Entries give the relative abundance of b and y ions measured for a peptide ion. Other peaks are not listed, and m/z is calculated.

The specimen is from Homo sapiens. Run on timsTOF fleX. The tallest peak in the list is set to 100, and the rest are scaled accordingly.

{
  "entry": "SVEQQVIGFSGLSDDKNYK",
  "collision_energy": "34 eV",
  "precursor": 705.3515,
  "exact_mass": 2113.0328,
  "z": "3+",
  "data": {"637.307": [32, "y11++"], "835.923": [55, "y15++"], "869.400": [46, "y7"], "899.952": [94, "y16++"], "902.939": [51, "b17++"], "964.473": [100, "y17++"], "982.484": [21, "y8"], "984.471": [36, "b18++"], "1039.505": [50, "y9"], "1126.537": [40, "y10"], "1132.563": [22, "b11"]}
}

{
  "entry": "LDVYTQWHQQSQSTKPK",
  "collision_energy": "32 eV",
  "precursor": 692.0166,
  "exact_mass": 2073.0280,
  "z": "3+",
  "data": {"650.309": [53, "b10++"], "873.932": [100, "y14++"], "915.942": [38, "b15++"], "923.466": [55, "y15++"], "980.979": [58, "y16++"]}
}

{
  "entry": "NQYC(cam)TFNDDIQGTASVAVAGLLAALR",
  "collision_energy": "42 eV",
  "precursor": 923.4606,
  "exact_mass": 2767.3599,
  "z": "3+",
  "data": {"883.572": [71, "y9"], "928.362": [21, "b7"], "954.609": [89, "y10"], "1043.389": [60, "b8"], "1051.566": [65, "y21++"], "1053.678": [58, "y11"], "1102.089": [39, "y22++"], "1140.710": [100, "y12"], "1158.416": [23, "b9"], "1271.500": [41, "b10"]}
}

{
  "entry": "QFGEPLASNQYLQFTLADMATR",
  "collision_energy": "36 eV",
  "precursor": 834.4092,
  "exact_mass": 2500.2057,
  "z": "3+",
  "data": {"743.372": [14, "b7"], "836.412": [100, "y14++"], "878.440": [50, "y8"], "944.447": [64, "b9"], "1020.515": [38, "y18++"], "1025.508": [67, "y9"], "1072.506": [94, "b10"], "1113.547": [51, "y20++"], "1153.567": [67, "y10"]}
}

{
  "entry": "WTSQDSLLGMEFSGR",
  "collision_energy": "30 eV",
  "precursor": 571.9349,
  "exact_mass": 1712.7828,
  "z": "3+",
  "data": {"595.283": [36, "y5"], "618.252": [40, "b5"], "783.345": [72, "y7"], "818.368": [25, "b7"], "896.429": [76, "y8"], "931.452": [82, "b8"], "988.473": [100, "b9"], "1009.514": [31, "y9"], "1119.514": [24, "b10"], "1211.573": [80, "y11"]}
}

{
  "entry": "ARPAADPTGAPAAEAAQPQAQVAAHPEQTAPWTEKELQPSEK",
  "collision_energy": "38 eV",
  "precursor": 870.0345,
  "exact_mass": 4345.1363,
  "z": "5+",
  "data": {"701.383": [8, "y6"], "837.421": [13, "b9"], "886.440": [29, "b19++"], "908.458": [100, "b10"], "950.968": [30, "y16++"], "999.494": [50, "y17++"], "1005.511": [35, "b11"], "1068.024": [19, "y18++"], "1076.548": [8, "b12"], "1087.563": [33, "y9"], "1103.542": [44, "y19++"], "1139.061": [40, "y20++"], "1147.585": [27, "b13"], "1223.615": [6, "b26++"], "1400.699": [24, "y25++"]}
}

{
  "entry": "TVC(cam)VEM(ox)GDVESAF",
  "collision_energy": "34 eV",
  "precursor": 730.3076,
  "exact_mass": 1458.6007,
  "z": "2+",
  "data": {"871.350": [45, "y8"], "908.349": [63, "b8"], "1000.393": [42, "y9"], "1007.417": [100, "b9"], "1136.460": [73, "b10"], "1223.492": [39, "b11"]}
}

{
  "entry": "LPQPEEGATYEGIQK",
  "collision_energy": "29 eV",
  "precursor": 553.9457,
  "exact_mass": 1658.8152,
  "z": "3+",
  "data": {"737.383": [57, "y6"], "822.399": [38, "b8"], "838.430": [18, "y7"], "909.468": [93, "y8"], "923.447": [100, "b9"], "966.489": [85, "y9"], "1095.532": [18, "y10"]}
}

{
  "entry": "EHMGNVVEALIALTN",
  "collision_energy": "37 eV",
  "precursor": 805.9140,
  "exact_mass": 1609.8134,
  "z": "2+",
  "data": {"398.149": [49, "b3"], "531.314": [38, "y5"], "569.214": [72, "b5"], "644.398": [75, "y6"], "896.393": [59, "b8"], "943.546": [32, "y9"], "967.430": [46, "b9"], "1080.514": [100, "b10"], "1193.598": [79, "b11"], "1264.635": [72, "b12"]}
}

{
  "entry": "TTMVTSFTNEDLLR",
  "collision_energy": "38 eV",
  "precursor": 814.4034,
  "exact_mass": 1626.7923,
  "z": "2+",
  "data": {"621.291": [57, "b6"], "860.447": [78, "y7"], "869.407": [59, "b8"], "1007.516": [96, "y8"], "1094.548": [100, "y9"], "1195.595": [43, "y10"]}
}

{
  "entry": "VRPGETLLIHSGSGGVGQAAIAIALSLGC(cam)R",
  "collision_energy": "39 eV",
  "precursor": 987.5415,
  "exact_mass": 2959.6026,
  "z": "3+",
  "data": {"908.987": [34, "b19++"], "944.505": [57, "b20++"], "960.530": [38, "y9"], "979.594": [33, "b9"], "991.515": [30, "y21++"], "1001.047": [75, "b21++"], "1036.566": [100, "b22++"], "1073.614": [66, "y10"], "1093.108": [52, "b23++"]}
}